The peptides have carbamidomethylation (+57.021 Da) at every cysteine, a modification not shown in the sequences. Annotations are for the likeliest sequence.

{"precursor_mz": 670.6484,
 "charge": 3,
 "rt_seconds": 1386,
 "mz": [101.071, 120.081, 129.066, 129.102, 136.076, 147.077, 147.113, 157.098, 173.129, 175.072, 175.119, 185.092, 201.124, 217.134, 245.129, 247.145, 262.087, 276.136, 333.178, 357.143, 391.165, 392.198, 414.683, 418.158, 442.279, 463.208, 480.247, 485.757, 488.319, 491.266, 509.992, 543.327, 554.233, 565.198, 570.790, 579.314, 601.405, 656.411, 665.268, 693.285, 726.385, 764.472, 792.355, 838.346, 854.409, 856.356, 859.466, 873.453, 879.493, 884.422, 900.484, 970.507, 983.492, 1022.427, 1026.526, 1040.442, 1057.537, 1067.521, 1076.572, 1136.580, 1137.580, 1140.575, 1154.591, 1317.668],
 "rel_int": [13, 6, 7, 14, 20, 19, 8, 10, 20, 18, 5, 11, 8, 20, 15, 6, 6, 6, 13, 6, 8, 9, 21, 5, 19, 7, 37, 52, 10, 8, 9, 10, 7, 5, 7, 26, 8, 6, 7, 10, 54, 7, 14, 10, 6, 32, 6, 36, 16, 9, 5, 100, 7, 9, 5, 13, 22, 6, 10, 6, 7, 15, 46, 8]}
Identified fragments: Imm-Q = 101.07 | Imm-F = 120.08 | y1-H2O = 129.10 | Imm-Y = 136.08 | a2 = 147.08 | y1 = 147.11 | internal PS-CO = 157.10 | b2 = 175.07 | internal PS = 185.09 | internal PF-CO = 217.13 | internal PF = 245.13 | internal FV = 247.15 | internal M[Oxidation]K = 276.14 | y3 = 333.18 | internal DM[Oxidation]K = 391.17 | internal PFF = 392.20 | b4 = 418.16 | y4 = 480.25 | y8 2+ = 485.76 | internal PFFV = 491.27 | internal DM[Oxidation]KY = 554.23 | b5 = 565.20 | y5 = 579.31 | b6 = 693.29 | y6 = 726.39 | b7-CH4SO = 792.36 | b7-H2O = 838.35 | y14 2+ = 854.41 | b7 = 856.36 | y7 = 873.45 | y8 = 970.51 | b9-H2O = 1022.43 | b9 = 1040.44 | y9 = 1057.54 | y10-H2O = 1136.58 | y10-H2O M+1 = 1137.58 | y10 = 1154.59 | y11 = 1317.67
Best match: SSQDM[Oxidation]KYPSPFFVFGEK (99%)
Modifications: oxidation on M5
Theoretical neutral mass: 2008.9241 Da
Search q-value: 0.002
Species: Homo sapiens
Observed mass: 2008.923 Da
Specificity: one end was not made by the enzyme
Residues the ladder does not order: G15-E16

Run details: The sample analysed here came from Homo sapiens. Conditions of this sample: strain: HepG2; material: cell lysate; extract: biotinylated RNA probe streptavidin pull-down; fraction: gel band 02. Digested with trypsin. MS instrument: Orbitrap Fusion Lumos.